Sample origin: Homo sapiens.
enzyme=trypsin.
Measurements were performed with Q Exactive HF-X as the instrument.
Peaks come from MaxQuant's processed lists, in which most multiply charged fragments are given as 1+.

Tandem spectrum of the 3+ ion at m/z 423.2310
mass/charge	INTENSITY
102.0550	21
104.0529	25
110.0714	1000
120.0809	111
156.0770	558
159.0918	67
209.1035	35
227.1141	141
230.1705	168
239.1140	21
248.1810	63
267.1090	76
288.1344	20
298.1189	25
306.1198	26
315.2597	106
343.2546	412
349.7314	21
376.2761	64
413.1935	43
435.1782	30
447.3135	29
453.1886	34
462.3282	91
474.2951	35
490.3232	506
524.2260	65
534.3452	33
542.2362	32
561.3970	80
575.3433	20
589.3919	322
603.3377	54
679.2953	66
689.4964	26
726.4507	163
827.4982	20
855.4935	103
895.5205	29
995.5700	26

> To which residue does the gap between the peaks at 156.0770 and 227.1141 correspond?
Gap of 71.0371 observed, consistent with residue mass 71.0371 for alanine (A).

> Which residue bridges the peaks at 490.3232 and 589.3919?
A gap of 99.0687 fits valine (V), residue mass 99.0684.

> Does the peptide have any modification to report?
Yes, record a TMT 6/10/11-plex tag on the N-terminus.

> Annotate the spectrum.
102.0550 [immonium E]; 110.0714 [immonium H]; 120.0809 [immonium F]; 156.0770 [y1]; 159.0918 [immonium W]; 209.1035 [y2-H2O]; 227.1141 [y2]; 230.1705 [intact tag]; 239.1140 [int HE-CO]; 267.1090 [int HE]; 315.2597 [a1]; 343.2546 [b1]; 413.1935 [y3]; 435.1782 [int HEW-H2O]; 453.1886 [int HEW]; 462.3282 [a2]; 490.3232 [b2]; 524.2260 [y4-H2O]; 542.2362 [y4]; 561.3970 [a3]; 589.3919 [b3]; 679.2953 [y5]; 726.4507 [b4]; 827.4982 [a5]; 855.4935 [b5]

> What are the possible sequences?
[TMT6plex]-LFVHEWAH (confident)

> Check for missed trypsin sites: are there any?
No site was missed.